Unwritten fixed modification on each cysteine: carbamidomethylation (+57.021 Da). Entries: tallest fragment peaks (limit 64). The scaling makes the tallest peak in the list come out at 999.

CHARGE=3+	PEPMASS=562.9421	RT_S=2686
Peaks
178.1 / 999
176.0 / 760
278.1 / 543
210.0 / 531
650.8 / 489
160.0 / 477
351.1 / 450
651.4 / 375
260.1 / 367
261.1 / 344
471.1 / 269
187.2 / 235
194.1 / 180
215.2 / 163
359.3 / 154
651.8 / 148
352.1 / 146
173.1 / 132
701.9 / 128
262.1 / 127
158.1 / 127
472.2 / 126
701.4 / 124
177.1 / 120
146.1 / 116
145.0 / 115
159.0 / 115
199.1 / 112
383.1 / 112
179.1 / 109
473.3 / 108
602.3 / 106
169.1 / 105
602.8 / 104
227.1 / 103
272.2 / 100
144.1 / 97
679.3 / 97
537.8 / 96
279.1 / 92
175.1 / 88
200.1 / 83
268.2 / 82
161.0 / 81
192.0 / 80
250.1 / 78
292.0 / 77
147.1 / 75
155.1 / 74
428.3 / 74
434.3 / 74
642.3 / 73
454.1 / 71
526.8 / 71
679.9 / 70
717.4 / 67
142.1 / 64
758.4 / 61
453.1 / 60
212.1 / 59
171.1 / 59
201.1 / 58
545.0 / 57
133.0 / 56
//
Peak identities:
a2	145.0
b2-18	155.1
y1-17	158.1
b2	173.1
y1	175.1
b3-18	268.2
y2	272.2
y10^3+	434.3
y8^2+	537.8
y9^2+	602.3
y10^2+	650.8
y11^2+	701.4
y5	717.4
Peptide matches: {"ATITPEELDCERPR": "99%"}
PTMs: only the fixed ones; Calculated monoisotopic mass: 1685.8043 Da; Matched intensity: 15%; Peptide ends: one end was not made by the enzyme; Order not fixed by the main ion series: A1-T2, E7-D9, C10-R12

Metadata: The enzyme used for digestion was trypsin. Peptides were fragmented with HCD. Fragment tolerance: 0.5 m/z.